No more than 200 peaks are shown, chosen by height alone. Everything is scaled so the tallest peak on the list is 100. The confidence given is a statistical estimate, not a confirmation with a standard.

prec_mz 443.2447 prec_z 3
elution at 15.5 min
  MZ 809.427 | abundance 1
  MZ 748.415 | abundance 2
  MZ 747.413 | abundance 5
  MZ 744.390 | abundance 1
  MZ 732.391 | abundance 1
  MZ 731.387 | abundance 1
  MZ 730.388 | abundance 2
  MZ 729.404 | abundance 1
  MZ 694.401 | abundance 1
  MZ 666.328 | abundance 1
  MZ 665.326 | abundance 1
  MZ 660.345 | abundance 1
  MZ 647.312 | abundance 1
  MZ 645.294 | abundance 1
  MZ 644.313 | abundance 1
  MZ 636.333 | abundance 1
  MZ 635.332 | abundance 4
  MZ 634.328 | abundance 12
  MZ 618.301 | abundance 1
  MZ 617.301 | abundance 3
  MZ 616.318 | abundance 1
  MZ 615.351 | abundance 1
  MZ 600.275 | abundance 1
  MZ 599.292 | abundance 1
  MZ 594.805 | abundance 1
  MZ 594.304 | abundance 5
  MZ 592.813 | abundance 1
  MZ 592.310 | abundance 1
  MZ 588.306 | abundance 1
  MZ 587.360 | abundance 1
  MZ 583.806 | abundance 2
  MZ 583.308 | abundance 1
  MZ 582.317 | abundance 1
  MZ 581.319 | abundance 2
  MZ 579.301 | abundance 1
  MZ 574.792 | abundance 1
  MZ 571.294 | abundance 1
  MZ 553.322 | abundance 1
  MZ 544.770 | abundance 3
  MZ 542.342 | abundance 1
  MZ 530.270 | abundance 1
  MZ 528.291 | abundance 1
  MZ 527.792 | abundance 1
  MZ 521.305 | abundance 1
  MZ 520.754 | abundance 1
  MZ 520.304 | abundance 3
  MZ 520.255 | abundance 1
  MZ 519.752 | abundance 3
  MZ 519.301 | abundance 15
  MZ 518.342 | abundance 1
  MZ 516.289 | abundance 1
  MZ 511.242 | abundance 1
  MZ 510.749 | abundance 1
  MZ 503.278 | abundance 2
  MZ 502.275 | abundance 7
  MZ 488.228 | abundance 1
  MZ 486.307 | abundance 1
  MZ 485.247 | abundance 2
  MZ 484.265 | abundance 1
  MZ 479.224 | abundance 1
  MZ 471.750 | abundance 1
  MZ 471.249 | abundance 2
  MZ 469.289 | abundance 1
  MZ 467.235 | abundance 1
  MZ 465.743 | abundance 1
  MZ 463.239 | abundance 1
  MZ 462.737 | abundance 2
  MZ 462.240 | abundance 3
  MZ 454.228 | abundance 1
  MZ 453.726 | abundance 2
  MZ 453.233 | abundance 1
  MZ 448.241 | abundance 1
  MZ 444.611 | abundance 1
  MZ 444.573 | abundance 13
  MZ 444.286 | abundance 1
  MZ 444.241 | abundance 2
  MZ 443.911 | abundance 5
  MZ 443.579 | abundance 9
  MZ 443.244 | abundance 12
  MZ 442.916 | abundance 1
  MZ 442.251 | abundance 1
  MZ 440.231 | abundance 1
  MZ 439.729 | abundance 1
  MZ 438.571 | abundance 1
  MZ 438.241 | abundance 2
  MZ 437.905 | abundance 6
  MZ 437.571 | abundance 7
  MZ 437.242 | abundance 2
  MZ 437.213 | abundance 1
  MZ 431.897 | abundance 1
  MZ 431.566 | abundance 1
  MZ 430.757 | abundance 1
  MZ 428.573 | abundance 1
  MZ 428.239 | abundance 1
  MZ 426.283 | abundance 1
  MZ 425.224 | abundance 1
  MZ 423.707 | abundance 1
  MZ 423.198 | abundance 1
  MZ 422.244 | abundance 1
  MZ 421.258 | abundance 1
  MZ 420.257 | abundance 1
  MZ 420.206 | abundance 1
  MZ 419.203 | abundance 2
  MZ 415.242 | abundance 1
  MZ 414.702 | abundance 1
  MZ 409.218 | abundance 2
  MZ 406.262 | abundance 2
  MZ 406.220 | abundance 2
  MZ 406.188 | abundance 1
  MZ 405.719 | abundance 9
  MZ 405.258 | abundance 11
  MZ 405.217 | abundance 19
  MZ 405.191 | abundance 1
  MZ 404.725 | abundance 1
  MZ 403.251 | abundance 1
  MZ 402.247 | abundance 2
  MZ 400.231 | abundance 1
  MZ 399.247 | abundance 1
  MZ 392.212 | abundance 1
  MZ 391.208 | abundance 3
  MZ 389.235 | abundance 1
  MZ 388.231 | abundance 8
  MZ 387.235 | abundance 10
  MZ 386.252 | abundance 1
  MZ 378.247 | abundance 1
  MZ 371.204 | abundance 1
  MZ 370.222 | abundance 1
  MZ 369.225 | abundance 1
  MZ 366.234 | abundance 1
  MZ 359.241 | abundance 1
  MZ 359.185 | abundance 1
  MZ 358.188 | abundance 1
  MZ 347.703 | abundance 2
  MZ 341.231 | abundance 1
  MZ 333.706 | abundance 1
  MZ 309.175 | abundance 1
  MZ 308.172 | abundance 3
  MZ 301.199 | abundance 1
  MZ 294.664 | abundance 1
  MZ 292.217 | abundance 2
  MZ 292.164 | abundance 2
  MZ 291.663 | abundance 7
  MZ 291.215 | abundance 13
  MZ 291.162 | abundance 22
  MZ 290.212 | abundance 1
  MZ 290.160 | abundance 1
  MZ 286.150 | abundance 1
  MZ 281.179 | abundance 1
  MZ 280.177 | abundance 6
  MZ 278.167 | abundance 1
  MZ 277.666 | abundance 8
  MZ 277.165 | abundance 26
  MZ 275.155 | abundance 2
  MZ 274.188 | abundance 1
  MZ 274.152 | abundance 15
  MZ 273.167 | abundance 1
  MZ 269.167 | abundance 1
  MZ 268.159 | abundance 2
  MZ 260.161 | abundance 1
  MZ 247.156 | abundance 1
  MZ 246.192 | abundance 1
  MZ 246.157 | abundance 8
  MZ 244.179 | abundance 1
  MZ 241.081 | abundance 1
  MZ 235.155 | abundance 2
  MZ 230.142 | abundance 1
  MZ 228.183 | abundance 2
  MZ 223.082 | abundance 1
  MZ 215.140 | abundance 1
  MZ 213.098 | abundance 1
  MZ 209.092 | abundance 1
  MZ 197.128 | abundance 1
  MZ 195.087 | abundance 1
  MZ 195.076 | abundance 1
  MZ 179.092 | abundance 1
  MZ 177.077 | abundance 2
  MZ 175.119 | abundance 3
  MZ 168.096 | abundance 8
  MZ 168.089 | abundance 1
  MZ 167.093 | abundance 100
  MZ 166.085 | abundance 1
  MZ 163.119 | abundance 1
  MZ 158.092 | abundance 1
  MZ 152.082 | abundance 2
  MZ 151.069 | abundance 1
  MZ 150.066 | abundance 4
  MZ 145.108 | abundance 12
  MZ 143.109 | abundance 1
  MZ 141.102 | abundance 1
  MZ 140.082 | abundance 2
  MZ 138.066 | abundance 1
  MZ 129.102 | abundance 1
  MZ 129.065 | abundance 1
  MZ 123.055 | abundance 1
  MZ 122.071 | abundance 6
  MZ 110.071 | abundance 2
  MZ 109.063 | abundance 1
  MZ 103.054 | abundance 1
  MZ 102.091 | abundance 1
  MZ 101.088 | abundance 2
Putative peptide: [iTRAQ4plex]-ELH[Carbamidomethyl]LDNNK[iTRAQ4plex] (confidence 0.90)
Precursor mass error: -1.0 ppm; Observed mass: 1326.712 Da; Order taken from the database: none
Interpreted peaks: 291.215 [y1+], 405.258 [y2+], 519.301 [y3+], 634.328 [y4+], 747.413 [y5+], 471.249 [y6++], 527.792 [y7++], 274.152 [b1+], 387.235 [b2+], 581.319 [b3+], 291.162 [b3++], 694.401 [b4+], 347.703 [b4++], 809.427 [b5+], 405.217 [b5++], 462.240 [b6++], 274.188 [y1-NH3+], 388.231 [y2-NH3+], 502.275 [y3-NH3+], 616.318 [y4-H2O+], 617.301 [y4-NH3+], 729.404 [y5-H2O+], 730.388 [y5-NH3+], 369.225 [b2-H2O+], 453.233 [b6-H2O++], 453.726 [b6-NH3++], 510.749 [b7-NH3++], 246.157 [a1+], 359.241 [a2+], 553.322 [a3+], 437.242 [p-H2O+++], 437.571 [p-NH3+++], 443.244 [p+++], 280.177 [int. LH[Carbamidomethyl]-CO], 308.172 [int. LH[Carbamidomethyl]], 421.258 [int. LH[Carbamidomethyl]L], 423.198 [int. H[Carbamidomethyl]LD], 110.071 [immonium H], 145.108 [cleaved tag], 275.155 [b1+ isotope], 281.179 [int. LH[Carbamidomethyl]-CO isotope], 291.663 [b3++ isotope], 292.164 [b3++ 2nd isotope], 292.217 [y1+ isotope], 309.175 [int. LH[Carbamidomethyl] isotope], 389.235 [y2-NH3+ isotope], 405.719 [b5++ isotope], 406.220 [b5++ 2nd isotope], 437.905 [p-NH3+++ isotope], 438.241 [p-NH3+++ 2nd isotope], 443.579 [p+++ isotope], 443.911 [p+++ 2nd isotope], 454.228 [b6-NH3++ isotope], 471.750 [y6++ isotope], 503.278 [y3-NH3+ isotope], 520.304 [y3+ isotope], 521.305 [y3+ 2nd isotope], 528.291 [y7++ isotope], 582.317 [b3+ isotope], 618.301 [y4-NH3+ isotope], 635.332 [y4+ isotope], 636.333 [y4+ 2nd isotope], 731.387 [y5-NH3+ isotope], 732.391 [y5-NH3+ 2nd isotope], 748.415 [y5+ isotope]

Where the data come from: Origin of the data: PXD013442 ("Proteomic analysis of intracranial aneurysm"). The biological material was derived from Homo sapiens. Pooled tissue disrupted in liquid nitrogen, lysed in 0.5% SDS/100 mM TEAB, BCA assay; serum pooled and depleted with MARS-14 column; iTRAQ labelling; LC-MS/MS on LTQ Orbitrap. Protease: trypsin. Recorded with HCD fragmentation (instrument: LTQ Orbitrap).